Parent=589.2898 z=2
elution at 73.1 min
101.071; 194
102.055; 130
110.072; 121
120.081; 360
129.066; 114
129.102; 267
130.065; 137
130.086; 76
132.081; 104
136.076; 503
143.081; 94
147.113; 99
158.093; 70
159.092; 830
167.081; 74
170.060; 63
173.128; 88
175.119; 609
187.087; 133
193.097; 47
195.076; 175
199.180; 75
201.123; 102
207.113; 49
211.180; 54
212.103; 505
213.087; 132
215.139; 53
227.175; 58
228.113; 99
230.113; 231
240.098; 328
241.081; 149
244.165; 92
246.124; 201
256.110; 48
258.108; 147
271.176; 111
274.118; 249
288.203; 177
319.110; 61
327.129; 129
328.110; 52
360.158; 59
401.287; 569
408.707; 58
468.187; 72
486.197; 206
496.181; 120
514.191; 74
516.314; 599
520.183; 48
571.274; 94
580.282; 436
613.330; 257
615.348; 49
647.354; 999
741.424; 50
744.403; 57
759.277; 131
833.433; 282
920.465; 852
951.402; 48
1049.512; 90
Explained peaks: 101.071 a1; 102.055 imm. E; 158.093 y1-NH3; 159.092 imm. W; 175.119 y1; 199.180 int(II-CO); 227.175 int(II); 230.113 a2; 240.098 b2-H2O; 241.081 b2-NH3; 246.124 int(SW-CO); 256.110 int(SW-H2O); 258.108 b2; 271.176 y2-NH3; 274.118 int(SW); 288.203 y2; 327.129 b3-H2O; 328.110 b3-NH3; 360.158 int(MDI); 401.287 y3; 408.707 y6-NH3^2; 514.191 b4-NH3; 516.314 y4; 520.183 int(SWMD); 580.282 prec-H2O^2; 647.354 y5; 759.277 b6-H2O; 833.433 y6; 920.465 y7; 1049.512 y8
Possible identities: {"QESWMDIIR": "confident"}
Mods: none
Formula: C51H80N14O16S
Precursor error: +4.5 ppm
Matched intensity: 64%
Bonds covered: 8 of 8
Neutral mass: 1176.565 Da

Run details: organism=Drosophila melanogaster. The proteins underwent trypsin digestion. The mass spectrometer used was Q Exactive, with HCD as the fragmentation method.